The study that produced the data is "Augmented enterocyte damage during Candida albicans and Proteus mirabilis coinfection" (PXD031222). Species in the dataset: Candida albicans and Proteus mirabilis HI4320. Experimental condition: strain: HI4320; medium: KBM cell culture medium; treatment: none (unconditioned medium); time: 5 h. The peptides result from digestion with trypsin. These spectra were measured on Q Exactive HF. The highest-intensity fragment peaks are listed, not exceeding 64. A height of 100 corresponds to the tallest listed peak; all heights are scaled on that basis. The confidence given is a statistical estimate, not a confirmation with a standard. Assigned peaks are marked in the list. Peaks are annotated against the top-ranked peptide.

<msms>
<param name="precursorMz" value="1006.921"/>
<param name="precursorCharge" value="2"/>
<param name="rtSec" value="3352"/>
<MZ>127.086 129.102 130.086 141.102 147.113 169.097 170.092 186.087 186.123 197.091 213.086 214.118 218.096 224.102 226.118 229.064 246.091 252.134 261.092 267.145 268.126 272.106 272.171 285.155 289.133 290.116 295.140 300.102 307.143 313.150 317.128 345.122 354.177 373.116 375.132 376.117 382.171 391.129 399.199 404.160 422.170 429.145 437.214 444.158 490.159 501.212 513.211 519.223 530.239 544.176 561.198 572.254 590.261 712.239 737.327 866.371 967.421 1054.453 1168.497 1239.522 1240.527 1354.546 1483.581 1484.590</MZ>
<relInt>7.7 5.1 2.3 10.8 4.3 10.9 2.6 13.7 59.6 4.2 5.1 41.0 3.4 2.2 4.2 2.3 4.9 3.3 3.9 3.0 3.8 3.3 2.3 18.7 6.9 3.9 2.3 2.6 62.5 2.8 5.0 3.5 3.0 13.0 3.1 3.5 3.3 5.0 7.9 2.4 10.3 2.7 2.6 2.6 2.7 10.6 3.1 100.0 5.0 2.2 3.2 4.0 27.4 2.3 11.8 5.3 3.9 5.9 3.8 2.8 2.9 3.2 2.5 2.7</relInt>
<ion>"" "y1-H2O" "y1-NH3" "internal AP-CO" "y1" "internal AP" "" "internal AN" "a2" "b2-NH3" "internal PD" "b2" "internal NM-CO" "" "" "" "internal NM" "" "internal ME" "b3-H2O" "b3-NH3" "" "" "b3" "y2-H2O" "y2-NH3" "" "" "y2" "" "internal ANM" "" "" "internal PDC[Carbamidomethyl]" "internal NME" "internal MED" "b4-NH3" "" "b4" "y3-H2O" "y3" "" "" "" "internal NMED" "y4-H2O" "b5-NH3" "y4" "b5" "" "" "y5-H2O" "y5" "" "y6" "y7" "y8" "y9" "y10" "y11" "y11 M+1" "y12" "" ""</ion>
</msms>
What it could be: {"NVANMEDANSTEFAPDC[Carbamidomethyl]K": "near certain, 99%"}
Theoretical neutral mass: 2011.8252 Da; Backbone bonds with an ion: 16 of 17; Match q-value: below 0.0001; Source protein: CTP synthase (pyrG, B4EUF6); Position in protein: 392-409; Species: Proteus mirabilis; Precursor neutral mass: 2011.827 Da; Order taken from the database: N1-V2